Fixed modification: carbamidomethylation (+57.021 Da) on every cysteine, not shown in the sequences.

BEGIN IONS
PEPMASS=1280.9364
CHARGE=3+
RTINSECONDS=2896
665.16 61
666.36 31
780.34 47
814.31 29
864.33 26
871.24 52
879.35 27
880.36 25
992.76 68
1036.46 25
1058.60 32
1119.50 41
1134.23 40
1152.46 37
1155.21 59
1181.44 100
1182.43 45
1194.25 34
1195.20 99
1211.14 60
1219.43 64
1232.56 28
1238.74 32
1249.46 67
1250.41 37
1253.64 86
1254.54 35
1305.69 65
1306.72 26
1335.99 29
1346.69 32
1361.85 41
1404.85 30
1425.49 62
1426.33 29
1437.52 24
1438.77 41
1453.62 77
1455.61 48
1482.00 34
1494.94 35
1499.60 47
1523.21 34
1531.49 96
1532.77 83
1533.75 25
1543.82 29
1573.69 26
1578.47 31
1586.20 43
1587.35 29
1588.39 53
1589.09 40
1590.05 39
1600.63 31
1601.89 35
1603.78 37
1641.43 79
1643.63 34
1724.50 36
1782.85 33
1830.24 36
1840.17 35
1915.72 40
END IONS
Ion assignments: y5 at 665.16, y5 isotope at 666.36, y6 at 780.34, b16(2+) at 871.24, y7 at 879.35, b19(2+) at 992.76, b10 or y19(2+) at 1119.50, y9 at 1152.46, y20(2+) at 1155.21, y31(3+) at 1181.44, y21(2+) at 1219.43, b33(3+) at 1232.56, y10 at 1253.64, y10 isotope at 1254.54, b12 at 1305.69, b12 isotope at 1306.72, b25-H2O(2+) at 1335.99, y24(2+) at 1361.85, b13 at 1404.85, b26(2+) or y25(2+) at 1425.49, y12 at 1453.62, b27(2+) at 1482.00, y26(2+) at 1499.60, b28(2+) at 1531.49, b14 at 1532.77, b14 isotope at 1533.75, y28(2+) at 1586.20, b29(2+) at 1589.09, y13 at 1600.63, b15 at 1603.78
Rank 1: IADNKQSSFKADVQAHGEGQEFSITCLVDEEEMK 90%
Calculated monoisotopic mass: 3839.7618 Da
Backbone bonds with an ion: 18 of 33
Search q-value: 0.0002
From protein: Inter-alpha-trypsin inhibitor heavy chain H1 (ITIH1, P19827)
Species: Homo sapiens

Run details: Source species: Homo sapiens. The proteins had been digested by trypsin. How were the spectra acquired? On LTQ Orbitrap Velos, using CID. Fragments were measured at unit resolution, so match them within 0.5 m/z.